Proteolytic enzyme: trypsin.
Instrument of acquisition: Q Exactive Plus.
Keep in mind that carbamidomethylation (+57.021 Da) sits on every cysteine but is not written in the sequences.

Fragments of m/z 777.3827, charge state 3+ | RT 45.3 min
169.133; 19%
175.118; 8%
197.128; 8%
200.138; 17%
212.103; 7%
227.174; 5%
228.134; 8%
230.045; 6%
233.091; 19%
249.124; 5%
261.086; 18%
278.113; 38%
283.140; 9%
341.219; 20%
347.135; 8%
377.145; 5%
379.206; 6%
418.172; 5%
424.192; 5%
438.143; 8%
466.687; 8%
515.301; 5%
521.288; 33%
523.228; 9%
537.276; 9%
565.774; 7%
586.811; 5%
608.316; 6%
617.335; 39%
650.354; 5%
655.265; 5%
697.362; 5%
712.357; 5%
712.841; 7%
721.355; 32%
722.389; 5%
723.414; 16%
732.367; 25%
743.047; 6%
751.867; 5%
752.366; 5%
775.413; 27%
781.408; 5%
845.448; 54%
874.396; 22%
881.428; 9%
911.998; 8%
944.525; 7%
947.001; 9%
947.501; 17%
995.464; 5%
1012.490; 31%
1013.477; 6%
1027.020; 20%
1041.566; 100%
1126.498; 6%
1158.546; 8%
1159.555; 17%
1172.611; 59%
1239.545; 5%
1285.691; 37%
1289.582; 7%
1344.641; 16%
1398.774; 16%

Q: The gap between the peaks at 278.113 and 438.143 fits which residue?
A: The match is cysteine (C) with carbamidomethylation: gap 160.030, residue mass 160.031.

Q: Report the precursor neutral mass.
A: Take the m/z, subtract 1.00728, multiply what remains by 3, and you get 2329.126 Da.

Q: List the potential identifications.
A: YNCAGTGAHLIMPVLDNQISR
Chance of being right: 0.99

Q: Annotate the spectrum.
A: 169.133 [int(PV-CO)], 175.118 [y1], 197.128 [int(PV)], 227.174 [int(LI)], 261.086 [b2-NH3], 278.113 [b2], 379.206 [int(GAHL)], 438.143 [b3], 466.687 [b9++], 521.288 [y9++], 523.228 [b10++], 586.811 [y10++], 617.335 [y5], 732.367 [y6], 845.448 [y7], 944.525 [y8], 947.001 [y18++], 947.501 [y18++ 13C], 1027.020 [y19++], 1041.566 [y9], 1158.546 [b11], 1172.611 [y10], 1285.691 [y11], 1289.582 [b12], 1398.774 [y12]

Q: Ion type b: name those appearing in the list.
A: b2, b3, b9, b10, b11 and b12.

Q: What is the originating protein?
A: Putative proteasome subunit beta type 1 (TGGT1_290005, S7VXS6), residues 282 to 302.

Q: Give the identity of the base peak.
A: At m/z 1041.566 the ion is y9, which denotes the last 9 residues (PVLDNQISR), charge 1+.

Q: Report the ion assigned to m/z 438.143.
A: Peak m/z 438.143 -> b3: the first 3 residues (YNC), charge 1+.